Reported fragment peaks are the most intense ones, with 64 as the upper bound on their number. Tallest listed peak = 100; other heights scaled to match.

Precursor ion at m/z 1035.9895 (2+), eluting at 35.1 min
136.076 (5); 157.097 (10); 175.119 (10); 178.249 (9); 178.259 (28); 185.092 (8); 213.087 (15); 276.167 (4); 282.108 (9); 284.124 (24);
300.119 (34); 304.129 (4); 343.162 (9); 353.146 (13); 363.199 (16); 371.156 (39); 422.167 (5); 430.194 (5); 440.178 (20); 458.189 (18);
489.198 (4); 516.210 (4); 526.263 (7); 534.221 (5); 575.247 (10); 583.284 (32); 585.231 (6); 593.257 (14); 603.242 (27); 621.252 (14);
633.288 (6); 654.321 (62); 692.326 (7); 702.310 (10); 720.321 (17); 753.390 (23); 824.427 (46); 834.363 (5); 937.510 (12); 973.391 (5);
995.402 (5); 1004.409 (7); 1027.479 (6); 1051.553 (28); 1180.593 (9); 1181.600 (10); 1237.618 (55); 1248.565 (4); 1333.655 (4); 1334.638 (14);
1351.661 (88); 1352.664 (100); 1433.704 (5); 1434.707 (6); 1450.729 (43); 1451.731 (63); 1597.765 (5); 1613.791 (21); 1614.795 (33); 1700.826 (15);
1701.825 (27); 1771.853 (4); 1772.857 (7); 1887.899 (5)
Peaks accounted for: 175.119 is y1+; 276.167 is y2+; 363.199 is y3+; 526.263 is y4+; 583.284 is y5+; 654.321 is y6+; 753.390 is y7+; 824.427 is y8+; 937.510 is y9+; 1051.553 is y10+; 1180.593 is y11+; 1237.618 is y12+; 1351.661 is y13+; 1450.729 is y14+; 1613.791 is y15+; 1700.826 is y16+; 1771.853 is y17+; 185.092 is b2+; 300.119 is b3+; 371.156 is b4+; 458.189 is b5+; 621.252 is b6+; 720.321 is b7+; 834.363 is b8+; 1333.655 is y13-H2O+; 1334.638 is y13-NH3+; 1433.704 is y14-NH3+; 282.108 is b3-H2O+; 353.146 is b4-H2O+; 440.178 is b5-H2O+; 603.242 is b6-H2O+; 702.310 is b7-H2O+; 157.097 is a2+; 343.162 is a4+; 430.194 is a5+; 593.257 is a6+; 692.326 is a7+; 1027.479 is precursor-NH3++; 213.087 is int(PD); 284.124 is int(PDA); 534.221 is int(PDASY); 633.288 is int(PDASYV); 136.076 is immonium Y; 1181.600 is y11+ 13C; 1352.664 is y13+ 13C; 1434.707 is y14-NH3+ 13C; 1451.731 is y14+ 13C; 1614.795 is y15+ 13C; 1701.825 is y16+ 13C; 1772.857 is y17+ 13C
Putative peptide: SPDASYVNGENIAVAGYSTR (99%)
Mods: none | Elemental formula: C88H135N25O33 | Monoisotopic mass: 2069.9654 Da | Explained intensity: 91% | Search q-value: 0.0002 | Source protein: Dehydrogenase/reductase SDR family member 2, mitochondrial (DHRS2, Q13268) | Organism: Homo sapiens | Neutral mass: 2069.964 Da | Residues the ladder does not order: S1-P2

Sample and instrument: The sample is from Homo sapiens. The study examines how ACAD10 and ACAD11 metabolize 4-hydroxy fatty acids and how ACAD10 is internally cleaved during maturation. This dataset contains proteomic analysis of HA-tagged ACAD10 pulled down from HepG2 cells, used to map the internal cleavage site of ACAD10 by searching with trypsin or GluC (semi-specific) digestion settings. Conditions of this sample: material: cell lysate affinity pull-down; extract: anti-HA pull-down. Protein digestion was performed with trypsin. MS/MS on Orbitrap Fusion Lumos, fragmentation by HCD.